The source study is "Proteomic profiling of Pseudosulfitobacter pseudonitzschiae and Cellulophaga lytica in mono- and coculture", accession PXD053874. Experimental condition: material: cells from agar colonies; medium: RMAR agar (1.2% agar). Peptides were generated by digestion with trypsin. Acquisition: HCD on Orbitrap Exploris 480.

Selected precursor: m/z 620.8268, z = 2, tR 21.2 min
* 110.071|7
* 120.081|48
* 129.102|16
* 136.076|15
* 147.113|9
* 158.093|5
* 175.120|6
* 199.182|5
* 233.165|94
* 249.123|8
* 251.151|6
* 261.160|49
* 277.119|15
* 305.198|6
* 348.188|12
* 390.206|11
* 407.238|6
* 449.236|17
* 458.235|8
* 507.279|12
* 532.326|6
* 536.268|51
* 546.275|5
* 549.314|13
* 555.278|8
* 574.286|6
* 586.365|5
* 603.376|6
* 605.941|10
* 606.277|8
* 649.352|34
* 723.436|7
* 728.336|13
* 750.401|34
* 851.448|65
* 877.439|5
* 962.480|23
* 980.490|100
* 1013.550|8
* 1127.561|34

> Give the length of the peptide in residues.
The peptide is 11 residues long.

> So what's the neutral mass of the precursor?
1239.639 Da = 2 × (m/z − 1.00728).

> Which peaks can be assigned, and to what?
120.081: imm F, 129.102: y1-H2O, 147.113: y1, 233.165: a2, 249.123: internal-FE-CO, 261.160: b2, 277.119: internal-FE, 348.188: y3, 390.206: b3, 449.236: y4, 536.268: y5, 555.278: y10-H2O^2, 574.286: b5-H2O, 649.352: y6, 750.401: y7, 851.448: y8, 962.480: y9-H2O, 980.490: y9, 1127.561: y10

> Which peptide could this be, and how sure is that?
IFETTISTNSK [high]

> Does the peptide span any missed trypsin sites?
None.

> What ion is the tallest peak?
You are looking at y9 at m/z 980.490, which corresponds to the last 9 residues (ETTISTNSK), charge 1+.

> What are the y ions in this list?
y1, y3, y4, y5, y6, y7, y8, y9 and y10.

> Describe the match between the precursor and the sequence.
With a calculated m/z of 620.8246, the error comes to +3.5 ppm.